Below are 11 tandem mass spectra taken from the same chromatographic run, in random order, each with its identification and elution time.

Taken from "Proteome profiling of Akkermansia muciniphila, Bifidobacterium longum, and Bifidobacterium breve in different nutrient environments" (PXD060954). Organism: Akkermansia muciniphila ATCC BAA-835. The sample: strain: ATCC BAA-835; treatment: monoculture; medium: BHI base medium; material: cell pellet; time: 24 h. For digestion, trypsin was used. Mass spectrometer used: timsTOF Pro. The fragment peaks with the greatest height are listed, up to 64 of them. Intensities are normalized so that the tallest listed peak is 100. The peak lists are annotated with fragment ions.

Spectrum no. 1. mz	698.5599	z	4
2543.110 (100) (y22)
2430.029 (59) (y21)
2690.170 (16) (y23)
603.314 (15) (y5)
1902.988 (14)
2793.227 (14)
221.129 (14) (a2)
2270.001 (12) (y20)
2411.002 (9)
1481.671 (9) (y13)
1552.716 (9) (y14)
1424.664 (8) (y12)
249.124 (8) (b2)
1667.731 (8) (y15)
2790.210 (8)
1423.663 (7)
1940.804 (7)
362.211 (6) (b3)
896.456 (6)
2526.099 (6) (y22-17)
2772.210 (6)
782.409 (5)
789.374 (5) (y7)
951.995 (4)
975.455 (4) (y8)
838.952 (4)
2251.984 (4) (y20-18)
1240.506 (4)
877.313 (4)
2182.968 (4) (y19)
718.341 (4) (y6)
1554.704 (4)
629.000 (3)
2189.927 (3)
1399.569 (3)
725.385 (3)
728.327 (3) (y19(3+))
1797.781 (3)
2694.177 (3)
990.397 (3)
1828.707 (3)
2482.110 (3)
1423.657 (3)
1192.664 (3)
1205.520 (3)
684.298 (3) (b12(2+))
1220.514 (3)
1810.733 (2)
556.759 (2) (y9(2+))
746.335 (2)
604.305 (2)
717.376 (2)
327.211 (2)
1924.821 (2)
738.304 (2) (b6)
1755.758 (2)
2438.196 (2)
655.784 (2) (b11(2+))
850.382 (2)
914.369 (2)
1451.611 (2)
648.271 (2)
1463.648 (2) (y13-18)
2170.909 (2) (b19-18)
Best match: TFIC[Carbamidomethyl]SEKEEDAGPTNHWADPVEMK
Reliability: very high, 99%
RT: 15.6 min

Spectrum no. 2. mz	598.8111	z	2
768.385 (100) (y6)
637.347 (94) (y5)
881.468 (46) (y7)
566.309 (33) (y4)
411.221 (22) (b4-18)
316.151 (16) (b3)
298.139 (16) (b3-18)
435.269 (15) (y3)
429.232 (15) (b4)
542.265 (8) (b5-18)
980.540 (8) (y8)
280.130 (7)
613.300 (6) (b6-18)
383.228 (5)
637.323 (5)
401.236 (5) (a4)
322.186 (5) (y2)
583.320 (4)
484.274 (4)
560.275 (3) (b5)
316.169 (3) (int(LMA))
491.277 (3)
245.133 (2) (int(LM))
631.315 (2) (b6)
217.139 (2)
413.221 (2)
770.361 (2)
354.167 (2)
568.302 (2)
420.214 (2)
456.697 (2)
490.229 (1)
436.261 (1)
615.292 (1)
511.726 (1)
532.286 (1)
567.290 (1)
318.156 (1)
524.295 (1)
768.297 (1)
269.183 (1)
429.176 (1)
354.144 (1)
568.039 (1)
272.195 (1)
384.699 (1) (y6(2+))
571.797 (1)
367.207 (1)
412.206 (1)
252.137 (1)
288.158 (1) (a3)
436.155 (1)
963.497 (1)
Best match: ESVLMAMIFR
Reliability: very high, 99%
RT: 26.2 min

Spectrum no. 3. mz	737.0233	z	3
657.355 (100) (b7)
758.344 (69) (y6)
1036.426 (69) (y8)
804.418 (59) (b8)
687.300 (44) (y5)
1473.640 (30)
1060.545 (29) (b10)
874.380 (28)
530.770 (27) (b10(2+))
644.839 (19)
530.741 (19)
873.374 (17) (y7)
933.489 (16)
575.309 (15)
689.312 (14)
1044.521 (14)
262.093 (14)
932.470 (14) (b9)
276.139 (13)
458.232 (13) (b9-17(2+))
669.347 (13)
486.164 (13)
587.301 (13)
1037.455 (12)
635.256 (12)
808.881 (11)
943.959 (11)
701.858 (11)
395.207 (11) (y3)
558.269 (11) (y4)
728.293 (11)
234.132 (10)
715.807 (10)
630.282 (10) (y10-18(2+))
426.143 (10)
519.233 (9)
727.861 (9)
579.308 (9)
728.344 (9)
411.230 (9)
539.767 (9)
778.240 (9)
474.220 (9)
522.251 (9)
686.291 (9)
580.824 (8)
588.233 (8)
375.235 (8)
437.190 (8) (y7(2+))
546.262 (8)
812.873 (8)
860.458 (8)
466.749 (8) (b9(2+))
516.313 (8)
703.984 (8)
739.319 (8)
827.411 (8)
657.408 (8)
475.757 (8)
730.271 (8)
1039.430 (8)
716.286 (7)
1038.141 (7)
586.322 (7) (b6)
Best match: KGESLAAFQQIYDAEYGYR
Reliability: very high, 99%
RT: 19.8 min

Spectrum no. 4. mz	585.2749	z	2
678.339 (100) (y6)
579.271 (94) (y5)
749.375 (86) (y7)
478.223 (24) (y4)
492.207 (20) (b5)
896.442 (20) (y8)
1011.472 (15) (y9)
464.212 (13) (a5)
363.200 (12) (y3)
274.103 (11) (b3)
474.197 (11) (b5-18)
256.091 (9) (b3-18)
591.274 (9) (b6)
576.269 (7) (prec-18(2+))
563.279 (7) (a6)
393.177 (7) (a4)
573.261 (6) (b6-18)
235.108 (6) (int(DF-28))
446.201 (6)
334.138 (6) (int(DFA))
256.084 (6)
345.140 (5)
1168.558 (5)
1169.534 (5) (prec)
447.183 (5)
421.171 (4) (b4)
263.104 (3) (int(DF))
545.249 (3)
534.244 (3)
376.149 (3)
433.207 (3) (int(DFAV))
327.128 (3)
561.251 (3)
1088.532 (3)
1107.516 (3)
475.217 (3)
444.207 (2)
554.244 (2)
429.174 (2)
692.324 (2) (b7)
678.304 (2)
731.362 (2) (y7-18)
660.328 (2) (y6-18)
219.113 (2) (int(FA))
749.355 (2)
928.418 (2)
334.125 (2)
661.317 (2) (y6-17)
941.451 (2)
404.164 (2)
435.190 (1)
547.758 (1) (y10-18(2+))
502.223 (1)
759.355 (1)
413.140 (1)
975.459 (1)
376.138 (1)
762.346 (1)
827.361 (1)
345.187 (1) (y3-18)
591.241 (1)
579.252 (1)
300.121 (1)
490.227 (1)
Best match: GTDFAVTDTSR
Reliability: very high, 99%
RT: 11.5 min

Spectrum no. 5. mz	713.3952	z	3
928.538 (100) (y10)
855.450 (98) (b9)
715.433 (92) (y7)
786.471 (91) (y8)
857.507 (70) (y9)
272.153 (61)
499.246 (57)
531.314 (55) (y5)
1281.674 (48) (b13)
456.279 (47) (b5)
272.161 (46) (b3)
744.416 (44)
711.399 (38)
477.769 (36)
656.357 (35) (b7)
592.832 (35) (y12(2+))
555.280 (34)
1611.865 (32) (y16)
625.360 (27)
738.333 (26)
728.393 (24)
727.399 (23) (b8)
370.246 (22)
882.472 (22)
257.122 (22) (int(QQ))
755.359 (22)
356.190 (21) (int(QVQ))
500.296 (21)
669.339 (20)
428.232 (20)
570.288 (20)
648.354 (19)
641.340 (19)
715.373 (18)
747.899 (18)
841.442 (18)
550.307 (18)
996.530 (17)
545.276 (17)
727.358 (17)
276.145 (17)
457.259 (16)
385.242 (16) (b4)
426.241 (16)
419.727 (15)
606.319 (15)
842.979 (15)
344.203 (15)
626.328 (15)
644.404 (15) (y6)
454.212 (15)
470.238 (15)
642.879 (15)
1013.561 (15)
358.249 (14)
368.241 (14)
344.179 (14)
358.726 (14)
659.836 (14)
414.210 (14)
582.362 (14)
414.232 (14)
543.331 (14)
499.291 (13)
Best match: LSALAAEAQVQQAAAALALAEK
Reliability: very high, 99%
RT: 25.0 min

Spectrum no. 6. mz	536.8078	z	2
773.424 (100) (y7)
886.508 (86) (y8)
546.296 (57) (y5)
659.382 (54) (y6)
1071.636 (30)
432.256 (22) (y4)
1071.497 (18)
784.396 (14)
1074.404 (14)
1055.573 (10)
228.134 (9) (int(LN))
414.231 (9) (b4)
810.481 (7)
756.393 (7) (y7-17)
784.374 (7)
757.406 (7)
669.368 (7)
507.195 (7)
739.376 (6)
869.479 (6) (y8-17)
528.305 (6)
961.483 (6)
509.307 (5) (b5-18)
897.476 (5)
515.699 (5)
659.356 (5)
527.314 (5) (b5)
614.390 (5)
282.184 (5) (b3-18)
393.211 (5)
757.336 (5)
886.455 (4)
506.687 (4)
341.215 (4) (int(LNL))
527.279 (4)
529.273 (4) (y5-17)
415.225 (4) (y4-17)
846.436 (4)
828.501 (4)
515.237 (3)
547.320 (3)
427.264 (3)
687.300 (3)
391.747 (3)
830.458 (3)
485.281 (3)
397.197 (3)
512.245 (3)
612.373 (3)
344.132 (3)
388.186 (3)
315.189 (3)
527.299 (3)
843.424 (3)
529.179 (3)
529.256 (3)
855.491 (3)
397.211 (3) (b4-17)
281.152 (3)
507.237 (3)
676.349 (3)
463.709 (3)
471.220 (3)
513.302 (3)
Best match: SVLNLNGVTR
Reliability: very high, 99%
RT: 15.8 min

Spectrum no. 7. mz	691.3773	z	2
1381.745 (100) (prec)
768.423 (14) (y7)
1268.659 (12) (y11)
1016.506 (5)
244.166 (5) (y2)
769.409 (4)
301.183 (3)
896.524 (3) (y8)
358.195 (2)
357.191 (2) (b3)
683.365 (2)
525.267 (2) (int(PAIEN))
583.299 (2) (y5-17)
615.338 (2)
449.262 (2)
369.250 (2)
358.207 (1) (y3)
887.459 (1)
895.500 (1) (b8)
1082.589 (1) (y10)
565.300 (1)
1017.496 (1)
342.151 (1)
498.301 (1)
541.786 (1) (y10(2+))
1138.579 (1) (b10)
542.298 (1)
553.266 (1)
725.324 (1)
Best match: LWGEKPAIENPK
Reliability: very high, 99%
RT: 12.9 min

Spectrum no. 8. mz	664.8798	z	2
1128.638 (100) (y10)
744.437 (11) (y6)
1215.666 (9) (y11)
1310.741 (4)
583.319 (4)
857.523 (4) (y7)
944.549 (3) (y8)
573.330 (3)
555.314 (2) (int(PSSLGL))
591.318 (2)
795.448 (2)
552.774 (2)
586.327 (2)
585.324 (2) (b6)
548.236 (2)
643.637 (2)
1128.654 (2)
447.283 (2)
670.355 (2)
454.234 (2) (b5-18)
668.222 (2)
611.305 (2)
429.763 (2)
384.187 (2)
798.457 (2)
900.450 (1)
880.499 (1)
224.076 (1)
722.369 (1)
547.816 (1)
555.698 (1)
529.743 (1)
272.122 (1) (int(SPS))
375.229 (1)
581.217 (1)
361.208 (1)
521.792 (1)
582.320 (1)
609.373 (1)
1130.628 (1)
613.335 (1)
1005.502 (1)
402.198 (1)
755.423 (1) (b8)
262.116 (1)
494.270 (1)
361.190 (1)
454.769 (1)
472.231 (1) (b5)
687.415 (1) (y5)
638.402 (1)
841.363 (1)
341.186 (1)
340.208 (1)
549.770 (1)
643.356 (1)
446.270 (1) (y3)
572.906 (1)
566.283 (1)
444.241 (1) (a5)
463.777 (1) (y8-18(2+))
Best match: LSPSSLGLQLWK
Reliability: very high, 99%
RT: 22.5 min

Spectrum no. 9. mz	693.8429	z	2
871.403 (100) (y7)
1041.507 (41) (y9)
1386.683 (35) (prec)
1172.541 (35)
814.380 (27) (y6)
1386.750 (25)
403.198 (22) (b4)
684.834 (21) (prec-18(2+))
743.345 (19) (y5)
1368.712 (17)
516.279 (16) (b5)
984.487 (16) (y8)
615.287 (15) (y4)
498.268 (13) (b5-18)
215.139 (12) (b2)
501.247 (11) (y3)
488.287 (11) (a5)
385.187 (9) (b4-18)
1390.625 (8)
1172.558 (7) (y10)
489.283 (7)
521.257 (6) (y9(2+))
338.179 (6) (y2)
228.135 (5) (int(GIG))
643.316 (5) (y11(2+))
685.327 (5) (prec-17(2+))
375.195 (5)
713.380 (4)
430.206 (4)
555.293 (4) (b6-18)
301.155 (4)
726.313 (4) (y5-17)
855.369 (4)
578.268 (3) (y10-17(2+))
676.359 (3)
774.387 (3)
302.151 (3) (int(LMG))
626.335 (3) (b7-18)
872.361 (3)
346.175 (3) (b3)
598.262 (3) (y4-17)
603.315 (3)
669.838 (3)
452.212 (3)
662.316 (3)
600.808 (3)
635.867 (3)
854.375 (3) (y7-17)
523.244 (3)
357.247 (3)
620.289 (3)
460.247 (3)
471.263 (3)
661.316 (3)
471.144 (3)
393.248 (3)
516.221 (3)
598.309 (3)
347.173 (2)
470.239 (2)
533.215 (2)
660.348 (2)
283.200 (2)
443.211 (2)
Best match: TLMGIGAQNYYR
Reliability: very high, 99%
RT: 16.7 min

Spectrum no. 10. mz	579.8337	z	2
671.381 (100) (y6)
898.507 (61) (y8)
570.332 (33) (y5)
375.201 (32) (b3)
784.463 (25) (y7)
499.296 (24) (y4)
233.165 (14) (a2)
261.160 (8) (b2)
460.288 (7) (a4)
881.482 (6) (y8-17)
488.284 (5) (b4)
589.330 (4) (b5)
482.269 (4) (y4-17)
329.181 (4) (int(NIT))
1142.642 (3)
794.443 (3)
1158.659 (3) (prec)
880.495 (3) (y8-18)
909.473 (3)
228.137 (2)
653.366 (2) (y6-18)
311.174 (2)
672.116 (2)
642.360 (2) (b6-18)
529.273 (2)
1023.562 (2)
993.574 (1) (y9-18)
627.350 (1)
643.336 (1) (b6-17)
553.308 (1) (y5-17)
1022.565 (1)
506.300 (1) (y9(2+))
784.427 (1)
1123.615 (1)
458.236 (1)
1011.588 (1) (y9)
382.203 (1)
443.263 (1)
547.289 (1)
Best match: FINITAPNIR
Reliability: very high, 99%
RT: 18.5 min

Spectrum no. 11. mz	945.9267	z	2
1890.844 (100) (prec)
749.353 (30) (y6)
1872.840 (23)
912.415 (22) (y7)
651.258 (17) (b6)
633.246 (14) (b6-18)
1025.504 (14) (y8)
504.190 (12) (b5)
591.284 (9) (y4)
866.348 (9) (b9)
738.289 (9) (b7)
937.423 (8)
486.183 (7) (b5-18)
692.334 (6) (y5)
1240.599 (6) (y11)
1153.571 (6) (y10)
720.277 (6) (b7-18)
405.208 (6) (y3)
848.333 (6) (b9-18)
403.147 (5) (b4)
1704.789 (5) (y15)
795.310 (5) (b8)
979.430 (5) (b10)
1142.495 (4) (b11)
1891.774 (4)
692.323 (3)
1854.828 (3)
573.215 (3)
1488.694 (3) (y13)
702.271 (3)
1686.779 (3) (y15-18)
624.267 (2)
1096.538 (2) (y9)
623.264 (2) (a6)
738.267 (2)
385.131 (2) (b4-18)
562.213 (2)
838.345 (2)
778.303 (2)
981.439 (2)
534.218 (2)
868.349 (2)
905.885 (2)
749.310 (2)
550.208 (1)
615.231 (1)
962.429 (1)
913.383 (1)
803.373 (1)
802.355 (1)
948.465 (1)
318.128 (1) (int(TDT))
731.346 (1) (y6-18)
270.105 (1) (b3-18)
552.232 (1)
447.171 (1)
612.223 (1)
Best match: ADTDTFSGALYGTWTER
Reliability: very high, 99%
RT: 19.9 min